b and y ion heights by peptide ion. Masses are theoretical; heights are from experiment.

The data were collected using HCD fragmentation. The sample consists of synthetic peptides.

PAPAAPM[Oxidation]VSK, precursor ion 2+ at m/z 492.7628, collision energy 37
(169.097, 999)[b2] (408.718, 760)[y8++] (577.301, 699)[y5] (147.113, 458)[y1] (648.339, 415)[y6] (719.376, 408)[y7] (816.428, 339)[y8] (234.145, 174)[y2]
(408.224, 71)[b5]

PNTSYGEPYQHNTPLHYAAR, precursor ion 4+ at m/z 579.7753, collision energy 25
(523.264, 999)[y13+++] (212.103, 443)[b2] (784.392, 419)[y13++] (702.333, 341)[y18+++] (590.305, 317)[y10++] (639.639, 284)[y16+++] (585.285, 263)[y15+++] (668.650, 232)[y17+++]
(309.161, 213)[y5++] (313.151, 188)[b3] (877.424, 166)[y15++] (175.119, 149)[y1] (958.956, 131)[y16++] (749.310, 126)[b7] (740.347, 115)[y19+++] (612.948, 113)[b16+++]
(735.865, 104)[y12++] (654.334, 104)[y11++] (521.775, 93)[y9++] (566.278, 89)[y14+++] (317.193, 87)[y3] (850.389, 86)[b15++] (617.315, 86)[y5] (563.246, 81)[b5]
(393.872, 73)[y10+++] (400.183, 70)[b4] (1002.472, 68)[y17++] (827.452, 63)[y7] (414.230, 51)[y7++]

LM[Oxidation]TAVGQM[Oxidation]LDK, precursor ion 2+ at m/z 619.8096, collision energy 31
(978.492, 999)[y9] (707.339, 696)[y6] (261.127, 631)[b2] (806.408, 542)[y7] (147.113, 521)[y1] (877.445, 354)[y8] (522.259, 262)[y4] (362.174, 240)[b3]
(563.268, 145)[y10++] (433.212, 132)[b4] (375.224, 75)[y3]

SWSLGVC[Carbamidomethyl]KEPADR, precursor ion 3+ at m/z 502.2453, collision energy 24
(616.309, 999)[y11++] (274.119, 169)[b2] (516.251, 134)[y9++] (572.793, 96)[y10++] (458.236, 75)[y4] (438.206, 24)[y7++] (587.278, 23)[y5] (175.119, 23)[y1]
(875.404, 22)[y7] (709.348, 20)[y12++] (361.151, 19)[b3] (715.373, 15)[y6] (229.622, 14)[y4++] (487.740, 13)[y8++] (524.250, 7)[b9++] (1031.494, 6)[y9]
(608.295, 6)[b11++] (358.190, 5)[y6++] (361.183, 4)[y3] (1047.493, 3)[b9] (290.146, 3)[y2] (630.325, 2)[b6] (974.472, 2)[y8] (294.143, 2)[y5++]
(531.256, 2)[b5]